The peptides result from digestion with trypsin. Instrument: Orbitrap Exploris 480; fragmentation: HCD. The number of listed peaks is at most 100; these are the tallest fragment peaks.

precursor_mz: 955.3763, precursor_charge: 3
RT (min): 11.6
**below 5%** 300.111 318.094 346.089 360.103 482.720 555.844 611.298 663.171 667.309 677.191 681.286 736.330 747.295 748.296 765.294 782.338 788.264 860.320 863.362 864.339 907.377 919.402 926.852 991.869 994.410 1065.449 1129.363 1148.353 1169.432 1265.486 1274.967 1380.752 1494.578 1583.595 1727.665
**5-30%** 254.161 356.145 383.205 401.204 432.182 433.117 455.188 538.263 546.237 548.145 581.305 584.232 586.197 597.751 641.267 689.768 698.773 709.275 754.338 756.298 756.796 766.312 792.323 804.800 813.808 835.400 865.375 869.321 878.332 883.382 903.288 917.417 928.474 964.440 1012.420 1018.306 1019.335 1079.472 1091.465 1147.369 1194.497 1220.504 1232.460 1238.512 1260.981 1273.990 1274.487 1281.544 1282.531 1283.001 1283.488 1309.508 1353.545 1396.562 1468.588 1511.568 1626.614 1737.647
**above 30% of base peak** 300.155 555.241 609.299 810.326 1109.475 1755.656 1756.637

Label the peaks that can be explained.
| m/z | ion |
|---|---|
| 300.155 | y3 +PPS |
| 401.204 | y4 +T |
| 538.263 | y5 +H |
| 667.309 | y6 +E |
| 754.338 | y7 +S |
| 883.382 | y8 +E |
| 1012.420 | y9 +E |
| 1109.475 | y10 +P |
| 555.241 | y10^2 |
| 1238.512 | y11 +E |
| 1353.545 | y12 +D |
| 1468.588 | y13 +D |
| 1583.595 | y14 +D |
| 254.161 | b2 +RP |
| 383.205 | b3 +E |
| 609.299 | b5 +PE |
| 835.400 | b7 +PE |
| 964.440 | b8 +E |
| 482.720 | b8^2 |
| 1079.472 | b9 +D |
| 1194.497 | b10 +D |
| 597.751 | b10^2 |
| 1281.544 | b11 +S |
| 641.267 | b11^2 |
| 1396.562 | b12 +D |
| 698.773 | b12^2 |
| 1511.568 | b13 +D |
| 756.298 | b13^2 |
| 1626.614 | b14 +D |
| 813.808 | b14^2 |
| 1755.656 | b15 +E |
| 878.332 | b15^2 |
| 926.852 | b16^2 +P |
| 1232.460 | b21^2 |
| 1283.001 | b22^2 +T |
| 736.330 | y7-H2O |
| 865.375 | y8-H2O |
| 994.410 | y9-H2O |
| 1091.465 | y10-H2O |
| 546.237 | y10-H2O^2 |
| 1220.504 | y11-H2O |
| 689.768 | b12-H2O^2 |
| 1494.578 | b13-NH3 |
| 747.295 | b13-H2O^2 |
| 804.800 | b14-H2O^2 |
| 1737.647 | b15-H2O |
| 869.321 | b15-H2O^2 |
| 1273.990 | b22-H2O^2 |
| 1274.487 | b22-NH3^2 |
| 581.305 | a5 |
| 1727.665 | a15 |
| 318.094 | DDS internal |
| 346.089 | DDD internal |
| 356.145 | EPE internal |
| 360.103 | EDD internal |
| 455.188 | SEHT internal |
| 586.197 | PEEDD internal |
| 756.796 | b13^2 isotope |

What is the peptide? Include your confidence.
1. RPEPEPEEDDSDDDEPEESEHTPPS, 99%

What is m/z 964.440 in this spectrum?
m/z 964.440 is b8: the first 8 residues (RPEPEPEE), charge 1+.